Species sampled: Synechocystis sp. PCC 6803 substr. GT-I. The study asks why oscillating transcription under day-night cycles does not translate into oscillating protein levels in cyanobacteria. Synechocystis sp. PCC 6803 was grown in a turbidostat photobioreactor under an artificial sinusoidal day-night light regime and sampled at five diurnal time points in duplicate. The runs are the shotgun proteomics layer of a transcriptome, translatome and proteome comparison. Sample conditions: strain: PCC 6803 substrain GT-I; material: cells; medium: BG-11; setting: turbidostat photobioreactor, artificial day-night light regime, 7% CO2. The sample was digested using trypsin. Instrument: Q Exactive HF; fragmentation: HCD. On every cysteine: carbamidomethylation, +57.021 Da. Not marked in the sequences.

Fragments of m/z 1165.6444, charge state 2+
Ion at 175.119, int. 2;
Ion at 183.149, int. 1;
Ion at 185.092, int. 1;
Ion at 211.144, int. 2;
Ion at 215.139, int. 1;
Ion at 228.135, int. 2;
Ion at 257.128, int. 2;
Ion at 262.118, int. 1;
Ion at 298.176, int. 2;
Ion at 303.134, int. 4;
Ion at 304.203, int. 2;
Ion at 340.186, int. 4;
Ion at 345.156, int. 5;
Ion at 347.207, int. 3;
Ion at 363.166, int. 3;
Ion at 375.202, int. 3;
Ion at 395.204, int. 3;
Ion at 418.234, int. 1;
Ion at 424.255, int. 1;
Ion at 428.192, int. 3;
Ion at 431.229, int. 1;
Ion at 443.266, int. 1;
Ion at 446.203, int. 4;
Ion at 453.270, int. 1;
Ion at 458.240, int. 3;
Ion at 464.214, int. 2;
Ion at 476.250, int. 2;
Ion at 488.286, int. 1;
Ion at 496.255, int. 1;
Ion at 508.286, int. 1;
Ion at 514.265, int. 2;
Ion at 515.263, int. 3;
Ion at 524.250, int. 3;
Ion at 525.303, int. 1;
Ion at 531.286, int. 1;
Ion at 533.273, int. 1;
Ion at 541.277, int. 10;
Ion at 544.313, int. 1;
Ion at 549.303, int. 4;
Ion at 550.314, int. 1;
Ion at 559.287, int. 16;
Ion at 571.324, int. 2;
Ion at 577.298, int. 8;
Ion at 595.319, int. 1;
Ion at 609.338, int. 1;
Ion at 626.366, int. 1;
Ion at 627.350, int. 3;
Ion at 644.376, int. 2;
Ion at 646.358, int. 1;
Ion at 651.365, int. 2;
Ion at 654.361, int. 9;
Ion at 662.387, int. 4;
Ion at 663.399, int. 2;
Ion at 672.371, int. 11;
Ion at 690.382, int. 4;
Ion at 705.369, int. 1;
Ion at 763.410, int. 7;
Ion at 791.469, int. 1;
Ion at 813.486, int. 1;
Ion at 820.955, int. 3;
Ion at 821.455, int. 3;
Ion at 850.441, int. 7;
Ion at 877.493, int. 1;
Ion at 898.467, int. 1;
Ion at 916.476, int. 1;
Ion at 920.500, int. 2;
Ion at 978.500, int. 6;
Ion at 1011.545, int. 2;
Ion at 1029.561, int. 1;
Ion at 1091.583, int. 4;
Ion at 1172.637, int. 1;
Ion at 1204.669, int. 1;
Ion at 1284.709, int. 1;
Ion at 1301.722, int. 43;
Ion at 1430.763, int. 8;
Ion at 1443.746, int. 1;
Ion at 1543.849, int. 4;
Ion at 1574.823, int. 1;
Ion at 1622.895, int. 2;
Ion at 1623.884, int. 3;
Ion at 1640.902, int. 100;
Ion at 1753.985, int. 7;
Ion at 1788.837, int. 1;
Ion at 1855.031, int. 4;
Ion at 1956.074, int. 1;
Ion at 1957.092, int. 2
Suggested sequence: IGGFTTLPLEPLLQSPASLGYR (99%)
Molecular formula: C108H172N26O31
Mass error: +2.6 ppm
Cleavages seen: 17 of 21
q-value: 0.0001
Protein: Uncharacterized RNA methyltransferase sll1967 (sll1967, P73374)
Location: 117-138
Taxon: Synechocystis sp.
Observed mass: 2329.274 Da
Stretches of unproven order: I1-G3, P16-A17, G20-Y21
Peak identities: 175.119 -> y_1; 183.149 -> LP-28 internal; 185.092 -> SP internal; 211.144 -> LP internal; 215.139 -> TL internal; 228.135 -> b_3; 262.118 -> GGF internal; 340.186 -> PLE internal; 347.207 -> a_4; 363.166 -> GGFT internal; 375.202 -> b_4; 395.204 -> y_3; 453.270 -> LPLE internal; 458.240 -> b_5-18; 476.250 -> b_5; 508.286 -> y_4; 549.303 -> a_6; 559.287 -> b_6-18; 577.298 -> b_6; 595.319 -> y_5; 651.365 -> y_12(2+); 662.387 -> a_7; 672.371 -> b_7-18; 690.382 -> b_7; 763.410 -> y_7; 820.955 -> y_15(2+); 821.455 -> y_15(2+) iso1; 850.441 -> y_8; 877.493 -> y_16(2+); 978.500 -> y_9; 1011.545 -> b_10-18; 1029.561 -> b_10; 1091.583 -> y_10; 1204.669 -> y_11; 1301.722 -> y_12; 1430.763 -> y_13; 1543.849 -> y_14; 1622.895 -> y_15-18; 1623.884 -> y_15-17; 1640.902 -> y_15; 1753.985 -> y_16; 1855.031 -> y_17; 1956.074 -> y_18; 1957.092 -> y_18 iso1